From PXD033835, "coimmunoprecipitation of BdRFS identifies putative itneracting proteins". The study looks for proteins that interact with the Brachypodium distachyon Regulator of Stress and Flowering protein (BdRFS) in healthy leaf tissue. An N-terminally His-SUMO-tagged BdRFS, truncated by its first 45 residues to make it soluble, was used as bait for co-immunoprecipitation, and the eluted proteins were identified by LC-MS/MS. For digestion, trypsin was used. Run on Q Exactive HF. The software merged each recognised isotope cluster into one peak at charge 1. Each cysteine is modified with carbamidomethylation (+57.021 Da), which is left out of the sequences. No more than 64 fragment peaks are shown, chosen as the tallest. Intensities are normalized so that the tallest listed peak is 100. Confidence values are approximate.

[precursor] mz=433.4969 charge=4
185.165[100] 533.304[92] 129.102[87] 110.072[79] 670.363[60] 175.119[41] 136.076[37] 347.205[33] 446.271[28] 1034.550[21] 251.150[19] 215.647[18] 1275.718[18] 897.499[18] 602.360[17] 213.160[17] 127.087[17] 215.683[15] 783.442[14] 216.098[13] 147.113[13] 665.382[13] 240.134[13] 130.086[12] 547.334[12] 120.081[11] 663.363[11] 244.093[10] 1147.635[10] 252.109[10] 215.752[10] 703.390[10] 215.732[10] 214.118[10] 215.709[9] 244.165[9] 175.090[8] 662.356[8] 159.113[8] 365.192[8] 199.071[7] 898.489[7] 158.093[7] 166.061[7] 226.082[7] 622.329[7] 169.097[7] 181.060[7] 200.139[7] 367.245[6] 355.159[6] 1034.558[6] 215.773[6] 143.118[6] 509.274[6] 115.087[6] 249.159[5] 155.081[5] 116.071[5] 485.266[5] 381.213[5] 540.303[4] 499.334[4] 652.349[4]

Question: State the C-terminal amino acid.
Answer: Arginine (R)

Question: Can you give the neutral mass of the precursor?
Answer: The expression (m/z − 1.00728) × 4 evaluates to 1729.958 Da.

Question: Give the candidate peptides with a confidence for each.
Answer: LVNEKLHNLHSVATR
Confidence: 99%

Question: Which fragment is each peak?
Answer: 175.119 [y1], 347.205 [y3], 446.271 [y4], 533.304 [y5], 670.363 [y6], 783.442 [y7], 897.499 [y8], 1034.550 [y9], 1147.635 [y10], 1275.718 [y11], 213.160 [b2], 158.093 [y1-NH3], 652.349 [y6-H2O], 185.165 [a2], 214.118 [VN internal], 216.098 [NE-CO internal], 226.082 [NE-H2O internal], 244.093 [NE internal], 251.150 [LH internal], 252.109 [HN internal], 365.192 [LHN internal], 110.072 [imm. H]

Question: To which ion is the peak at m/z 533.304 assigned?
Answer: m/z 533.304 is assigned as y5, that is, the last 5 residues (SVATR), charge 1+.

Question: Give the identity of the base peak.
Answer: The peak at m/z 185.165 is assigned to a2, which represents the first 2 residues (LV), charge 1+, minus CO.